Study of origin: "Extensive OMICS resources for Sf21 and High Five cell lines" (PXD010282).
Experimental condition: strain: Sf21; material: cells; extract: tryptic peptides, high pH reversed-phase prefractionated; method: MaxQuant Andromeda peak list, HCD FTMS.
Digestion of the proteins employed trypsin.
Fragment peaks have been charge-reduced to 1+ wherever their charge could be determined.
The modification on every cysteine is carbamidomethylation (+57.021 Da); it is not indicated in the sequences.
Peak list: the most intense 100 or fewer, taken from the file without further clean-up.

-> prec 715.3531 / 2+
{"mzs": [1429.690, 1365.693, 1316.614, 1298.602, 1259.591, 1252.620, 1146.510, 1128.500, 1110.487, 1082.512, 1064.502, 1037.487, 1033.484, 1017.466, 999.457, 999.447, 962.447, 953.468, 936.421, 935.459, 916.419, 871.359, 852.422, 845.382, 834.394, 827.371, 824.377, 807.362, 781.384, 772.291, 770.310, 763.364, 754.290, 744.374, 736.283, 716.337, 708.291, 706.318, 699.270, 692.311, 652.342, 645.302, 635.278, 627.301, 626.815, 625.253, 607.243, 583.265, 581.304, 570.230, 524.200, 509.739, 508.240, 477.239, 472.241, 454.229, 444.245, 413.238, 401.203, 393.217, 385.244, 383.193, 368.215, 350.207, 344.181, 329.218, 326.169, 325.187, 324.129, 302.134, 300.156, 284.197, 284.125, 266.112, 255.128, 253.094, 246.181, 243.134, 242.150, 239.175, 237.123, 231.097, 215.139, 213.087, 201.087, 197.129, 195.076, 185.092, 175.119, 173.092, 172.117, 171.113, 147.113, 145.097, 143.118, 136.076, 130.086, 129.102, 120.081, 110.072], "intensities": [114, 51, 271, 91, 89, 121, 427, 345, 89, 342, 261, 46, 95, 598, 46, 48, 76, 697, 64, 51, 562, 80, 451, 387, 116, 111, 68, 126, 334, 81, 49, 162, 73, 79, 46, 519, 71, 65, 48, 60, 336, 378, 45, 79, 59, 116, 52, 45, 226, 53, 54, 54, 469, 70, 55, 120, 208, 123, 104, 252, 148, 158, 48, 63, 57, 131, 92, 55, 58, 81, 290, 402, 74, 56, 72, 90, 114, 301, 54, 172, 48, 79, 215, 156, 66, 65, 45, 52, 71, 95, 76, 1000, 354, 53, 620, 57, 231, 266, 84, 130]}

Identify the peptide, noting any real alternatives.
{"IGLETAEAHDM[Oxidation]VK": "99%"}

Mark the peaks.
  110.072 immonium H
  129.102 y(1)-H2O
  130.086 y(1)-NH3
  143.118 a(2)
  145.097 int TA-CO
  147.113 y(1)
  171.113 b(2)
  172.117 b(2) 13C
  173.092 int TA
  201.087 int AE
  213.087 int ET-H2O
  215.139 int LE-CO
  231.097 int ET
  243.134 int LE
  246.181 y(2)
  253.094 int HD
  284.125 int ETA-H2O
  284.197 b(3)
  300.156 int GLE
  302.134 int ETA
  324.129 int AHD
  326.169 int LET-H2O
  329.218 y(3)-CH4SO
  344.181 int LET
  385.244 a(4)
  393.217 y(3)
  401.203 int GLET
  413.238 b(4)
  444.245 y(4)-CH4SO
  508.240 y(4)
  581.304 y(5)-CH4SO
  645.302 y(5)
  652.342 y(6)-CH4SO
  781.384 y(7)-CH4SO
  827.371 y(7)-H2O
  845.382 y(7)
  852.422 y(8)-CH4SO
  916.419 y(8)
  953.468 y(9)-CH4SO
  999.457 y(9)-H2O
  1017.466 y(9)
  1037.487 b(10)
  1082.512 y(10)-CH4SO
  1128.500 y(10)-H2O
  1146.510 y(10)
  1252.620 y(12)-CH4SO
  1259.591 y(11)
  1298.602 y(12)-H2O
  1316.614 y(12)
  1429.690 precursor